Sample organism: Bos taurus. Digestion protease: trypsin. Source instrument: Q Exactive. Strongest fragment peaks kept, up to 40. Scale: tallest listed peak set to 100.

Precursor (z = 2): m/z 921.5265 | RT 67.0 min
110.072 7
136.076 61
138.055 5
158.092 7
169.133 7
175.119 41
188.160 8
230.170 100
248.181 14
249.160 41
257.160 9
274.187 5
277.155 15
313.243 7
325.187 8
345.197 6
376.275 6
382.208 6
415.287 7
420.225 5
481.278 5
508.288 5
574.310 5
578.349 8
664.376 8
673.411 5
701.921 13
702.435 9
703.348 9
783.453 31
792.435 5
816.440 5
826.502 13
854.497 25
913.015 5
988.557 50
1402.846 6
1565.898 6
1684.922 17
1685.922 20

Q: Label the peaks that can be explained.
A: 175.12 y1, 274.19 y2, 508.29 y4, 664.38 y6, 792.44 y7, 988.56 y9, 673.41 y10++, 1402.85 y11, 701.92 y11++, 1565.90 y12, 783.45 y12++, 277.16 b2, 854.50 b5, 158.09 y1-NH3, 257.16 y2-NH3, 420.23 y3-NH3, 249.16 a2, 826.50 a5, 913.02 precursor-NH3++, 325.19 int PVQ, 382.21 int PVQG, 415.29 int GK(tmt), 481.28 int PVQGV, 578.35 int YGK(tmt), 136.08 imm(Y), 230.17 whole tag

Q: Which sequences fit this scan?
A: YIYGK(tmt)PVQGVAYVR (very high, 99%)